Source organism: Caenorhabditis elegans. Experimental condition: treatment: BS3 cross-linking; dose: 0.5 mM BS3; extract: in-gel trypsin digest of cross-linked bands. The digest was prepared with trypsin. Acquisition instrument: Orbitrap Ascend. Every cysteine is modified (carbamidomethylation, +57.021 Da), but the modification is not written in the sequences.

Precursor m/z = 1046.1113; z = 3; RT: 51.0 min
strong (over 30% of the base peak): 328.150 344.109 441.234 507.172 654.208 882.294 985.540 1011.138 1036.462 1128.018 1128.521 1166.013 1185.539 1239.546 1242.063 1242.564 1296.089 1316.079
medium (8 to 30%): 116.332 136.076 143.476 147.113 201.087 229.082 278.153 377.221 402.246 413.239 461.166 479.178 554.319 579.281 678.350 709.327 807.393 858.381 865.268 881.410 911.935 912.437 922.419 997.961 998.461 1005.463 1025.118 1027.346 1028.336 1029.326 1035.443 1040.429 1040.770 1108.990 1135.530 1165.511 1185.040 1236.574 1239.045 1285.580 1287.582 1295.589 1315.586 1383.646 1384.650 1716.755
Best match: [Delta:H(2)C(2)]-SDDYM[Oxidation]NNYPGDRPADFTVNDEVSDVMK (highly likely)
Modifications: an acetaldehyde adduct on the N-terminus and oxidation on M5
Precursor mass error: +1.5 ppm
Matched intensity: 55%
Protein: Condensin complex subunit dpy-26 (dpy-26, G5EGE9)
Position in protein: 583-609
Taxon: Caenorhabditis elegans
Stretches of unproven order: S1-D2, Y8-P9, G10-D11, R12-D15, S23-D24
What each peak is: 136.076 = imm. Y, 147.113 = y1, 201.087 = a2, 229.082 = b2, 278.153 = y2, 344.109 = b3, 377.221 = y3, 479.178 = a4, 507.172 = b4, 579.281 = y5, 654.208 = b5, 678.350 = y6, 807.393 = y7, 865.268 = b7-NH3, 882.294 = b7, 911.935 = y16++, 912.437 = y16++ M+1, 922.419 = y8, 997.961 = y18++, 998.461 = y18++ M+1, 1027.346 = b8-H2O, 1028.336 = b8-NH3, 1036.462 = y9, 1040.429 = parent-NH3+++, 1040.770 = parent-NH3+++ M+1, 1128.018 = y20++, 1128.521 = y20++ M+1, 1135.530 = y10, 1185.040 = y21++, 1185.539 = y21++ M+1, 1236.574 = y11, 1242.063 = y22++, 1242.564 = y22++ M+1, 1315.586 = y23++, 1383.646 = y12, 1384.650 = y12 M+1